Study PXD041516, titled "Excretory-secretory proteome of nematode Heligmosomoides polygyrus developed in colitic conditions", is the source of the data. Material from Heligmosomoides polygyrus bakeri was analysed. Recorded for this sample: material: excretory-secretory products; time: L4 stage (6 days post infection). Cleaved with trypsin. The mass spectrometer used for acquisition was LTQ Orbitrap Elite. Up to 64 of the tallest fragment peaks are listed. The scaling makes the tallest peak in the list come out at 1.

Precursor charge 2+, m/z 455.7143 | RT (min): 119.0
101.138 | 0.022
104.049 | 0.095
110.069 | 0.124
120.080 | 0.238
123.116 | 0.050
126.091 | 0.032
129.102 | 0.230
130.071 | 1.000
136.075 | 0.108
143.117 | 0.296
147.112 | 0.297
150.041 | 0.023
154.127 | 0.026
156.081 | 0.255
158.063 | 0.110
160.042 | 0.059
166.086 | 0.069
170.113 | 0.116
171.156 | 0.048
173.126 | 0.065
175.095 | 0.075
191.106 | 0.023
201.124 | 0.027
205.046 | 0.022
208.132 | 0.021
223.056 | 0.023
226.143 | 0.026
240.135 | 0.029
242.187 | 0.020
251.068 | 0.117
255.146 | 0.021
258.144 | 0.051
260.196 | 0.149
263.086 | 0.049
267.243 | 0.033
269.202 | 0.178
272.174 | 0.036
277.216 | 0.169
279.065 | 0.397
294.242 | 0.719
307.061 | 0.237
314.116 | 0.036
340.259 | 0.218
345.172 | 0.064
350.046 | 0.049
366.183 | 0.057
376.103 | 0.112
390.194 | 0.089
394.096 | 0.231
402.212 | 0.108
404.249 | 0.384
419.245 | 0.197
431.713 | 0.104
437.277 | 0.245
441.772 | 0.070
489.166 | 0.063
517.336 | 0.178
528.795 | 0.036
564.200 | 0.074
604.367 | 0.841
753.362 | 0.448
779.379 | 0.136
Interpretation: (+26.02)-MC(+45.99)SIGSLK, probability 90%
Calculated mass: 909.4122 Da | Intensity explained: 51% | Backbone bonds with an ion: 7 of 7 | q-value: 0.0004 | Residues the ladder does not order: none
Labelled peaks:
129.102	y1-H2O
130.071	a1
147.112	y1
158.063	b1
201.124	int(SI)
240.135	int(SIG-H2O)
242.187	y2-H2O
258.144	int(SIG)
260.196	y2
279.065	a2
307.061	b2
394.096	b3
404.249	y4
489.166	b4-H2O
517.336	y5
564.200	b5
604.367	y6
753.362	y7